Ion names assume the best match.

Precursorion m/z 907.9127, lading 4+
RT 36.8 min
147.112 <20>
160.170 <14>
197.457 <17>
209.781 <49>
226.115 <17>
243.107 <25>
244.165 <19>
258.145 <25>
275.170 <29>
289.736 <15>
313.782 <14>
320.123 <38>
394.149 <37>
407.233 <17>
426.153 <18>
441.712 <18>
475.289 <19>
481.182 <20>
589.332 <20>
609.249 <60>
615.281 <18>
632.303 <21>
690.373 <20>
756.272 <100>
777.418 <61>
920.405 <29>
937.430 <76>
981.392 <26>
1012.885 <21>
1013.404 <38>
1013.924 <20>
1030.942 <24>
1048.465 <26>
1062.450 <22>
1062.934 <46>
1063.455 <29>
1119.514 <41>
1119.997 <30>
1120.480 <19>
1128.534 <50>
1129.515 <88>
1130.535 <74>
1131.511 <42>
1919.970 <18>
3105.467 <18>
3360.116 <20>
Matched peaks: 147.112 = y_1+ +K; 275.170 = y_2+ +Q; 475.289 = y_4+ +SL; 589.332 = y_5+ +N; 690.373 = y_6+ +T; 777.418 = y_7+ +S; 937.430 = y_8+ +C(cam); 394.149 = b_3+ +C(pyrocam)IH; 481.182 = b_4+ +S; 609.249 = b_6+ +GA; 756.272 = b_7+ +M(ox); 981.392 = b_9+ +PQ; 1062.450 = b_19++; 258.145 = y_2-NH3+; 920.405 = y_8-NH3+; 1048.465 = y_9-NH3+; 243.107 = int. QN
Likeliest peptide: C(pyrocam)IHSGAM(ox)PQNYQDSLGHEVIVNNQC(cam)STNSLQK
How sure: 40%
Precursor neutral mass: 3627.622 Da

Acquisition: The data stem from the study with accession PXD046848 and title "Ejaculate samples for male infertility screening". The analysed material came from Homo sapiens. Sample details: material: spermatozoa; clinical group: healthy normozoospermic fertile. The sample was digested using trypsin. Instrument of acquisition: Q Exactive HF.